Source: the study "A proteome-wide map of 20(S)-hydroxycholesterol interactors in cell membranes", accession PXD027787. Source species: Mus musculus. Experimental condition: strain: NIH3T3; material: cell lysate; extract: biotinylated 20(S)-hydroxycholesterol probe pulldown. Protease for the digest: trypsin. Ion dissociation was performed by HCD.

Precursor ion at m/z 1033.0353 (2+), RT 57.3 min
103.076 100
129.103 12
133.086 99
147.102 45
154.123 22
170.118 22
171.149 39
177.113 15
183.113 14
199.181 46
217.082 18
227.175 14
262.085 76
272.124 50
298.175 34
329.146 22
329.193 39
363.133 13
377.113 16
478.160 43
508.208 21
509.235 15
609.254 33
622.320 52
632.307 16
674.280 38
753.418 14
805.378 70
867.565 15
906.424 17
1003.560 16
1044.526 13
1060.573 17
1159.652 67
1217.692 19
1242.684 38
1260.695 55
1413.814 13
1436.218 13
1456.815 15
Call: (carb)-DLGPTLLIHGVTPVTC(cam)TDL
Confidence: low
Measured neutral mass: 2064.056 Da
Annotated peaks: {"272.124": "b2", "298.175": "int(VTP)", "329.146": "b3", "363.133": "int(TC(cam)T)", "377.113": "int(C(cam)TD)", "478.160": "int(TC(cam)TD)", "508.208": "y4", "509.235": "b5-H2O", "609.254": "y5", "622.320": "b6-H2O", "674.280": "int(PVTC(cam)TD)", "753.418": "b7", "805.378": "y7", "906.424": "y8", "1003.560": "b9", "1060.573": "b10", "1159.652": "b11", "1242.684": "b12-H2O", "1260.695": "b12", "1456.815": "b14"}